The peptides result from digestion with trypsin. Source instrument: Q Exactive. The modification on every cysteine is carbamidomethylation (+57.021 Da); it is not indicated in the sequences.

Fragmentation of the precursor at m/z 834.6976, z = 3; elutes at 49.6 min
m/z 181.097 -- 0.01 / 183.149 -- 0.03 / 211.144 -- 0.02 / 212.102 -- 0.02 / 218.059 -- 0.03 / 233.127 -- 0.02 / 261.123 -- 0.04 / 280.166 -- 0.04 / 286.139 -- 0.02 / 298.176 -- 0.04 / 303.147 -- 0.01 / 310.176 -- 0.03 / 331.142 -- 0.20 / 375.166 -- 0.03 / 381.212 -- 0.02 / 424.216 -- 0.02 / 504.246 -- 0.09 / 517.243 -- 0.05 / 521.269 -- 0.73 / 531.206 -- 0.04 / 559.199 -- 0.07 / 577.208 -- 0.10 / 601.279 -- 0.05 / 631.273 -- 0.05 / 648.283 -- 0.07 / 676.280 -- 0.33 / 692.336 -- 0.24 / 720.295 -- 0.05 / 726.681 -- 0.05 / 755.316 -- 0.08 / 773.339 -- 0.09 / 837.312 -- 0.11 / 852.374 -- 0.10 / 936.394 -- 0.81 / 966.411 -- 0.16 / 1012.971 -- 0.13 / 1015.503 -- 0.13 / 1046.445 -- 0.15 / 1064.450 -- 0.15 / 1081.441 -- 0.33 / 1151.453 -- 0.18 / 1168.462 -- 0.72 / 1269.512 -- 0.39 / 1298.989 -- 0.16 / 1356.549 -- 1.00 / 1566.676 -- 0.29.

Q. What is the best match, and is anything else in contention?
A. CGIMDVPYPLSTSDNCGNPNYK, 99%

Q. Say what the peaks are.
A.
183.149,int. PL-CO
211.144,int. PL
212.102,int. NP
218.059,b2+
233.127,int. PY-CO
261.123,int. PY
280.166,int. PLS-H2O
298.176,int. PLS
303.147,a3+
310.176,y2+
331.142,b3+
375.166,int. PNY
424.216,y3+
504.246,y4-NH3+
521.269,y4+
559.199,b5-H2O+
577.208,b5+
601.279,int. PLSTSD
648.283,a6+
676.280,b6+
692.336,y6+
755.316,b7-H2O+
773.339,b7+
852.374,y7+
936.394,b8+
966.411,y8+
1081.441,y9+
1151.453,y10-NH3+
1168.462,y10+
1269.512,y11+
1356.549,y12+
1566.676,y14+

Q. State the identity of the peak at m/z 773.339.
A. m/z 773.339 is due to b7+, that is, the first 7 residues (CGIMDVP), charge 1+.